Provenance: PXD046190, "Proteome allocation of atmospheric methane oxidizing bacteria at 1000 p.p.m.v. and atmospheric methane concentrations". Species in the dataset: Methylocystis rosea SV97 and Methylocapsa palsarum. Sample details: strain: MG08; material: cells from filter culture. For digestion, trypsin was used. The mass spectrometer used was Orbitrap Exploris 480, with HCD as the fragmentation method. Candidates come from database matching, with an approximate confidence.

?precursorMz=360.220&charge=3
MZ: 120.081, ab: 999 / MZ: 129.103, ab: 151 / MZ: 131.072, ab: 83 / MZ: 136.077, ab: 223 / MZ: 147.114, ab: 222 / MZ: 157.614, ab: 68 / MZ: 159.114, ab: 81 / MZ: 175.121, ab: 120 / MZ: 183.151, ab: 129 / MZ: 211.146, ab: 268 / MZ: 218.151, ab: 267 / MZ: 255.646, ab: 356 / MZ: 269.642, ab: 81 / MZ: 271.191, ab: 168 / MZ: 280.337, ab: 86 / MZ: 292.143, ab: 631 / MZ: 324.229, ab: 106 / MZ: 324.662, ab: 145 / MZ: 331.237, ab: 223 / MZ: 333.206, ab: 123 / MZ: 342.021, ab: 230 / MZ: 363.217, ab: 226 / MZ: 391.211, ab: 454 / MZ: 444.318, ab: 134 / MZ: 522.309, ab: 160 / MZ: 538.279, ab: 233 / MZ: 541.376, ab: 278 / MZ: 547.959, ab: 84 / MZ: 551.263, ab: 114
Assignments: 120.081 is immonium F; 292.143 is b3; 391.211 is b4; 541.376 is y5; 211.146 is int(PL); 218.151 is y2; 538.279 is b5; 363.217 is a4; 331.237 is y3; 147.114 is y1; 271.191 is y5++; 129.103 is y1-H2O; 444.318 is y4; 183.151 is int(PL-CO); 324.229 is int(PLI); 269.642 is b5++
Match: PGHVFPLIAK [99%]
Calculated monoisotopic mass: 1077.6335 Da; Order taken from the database: P1-H3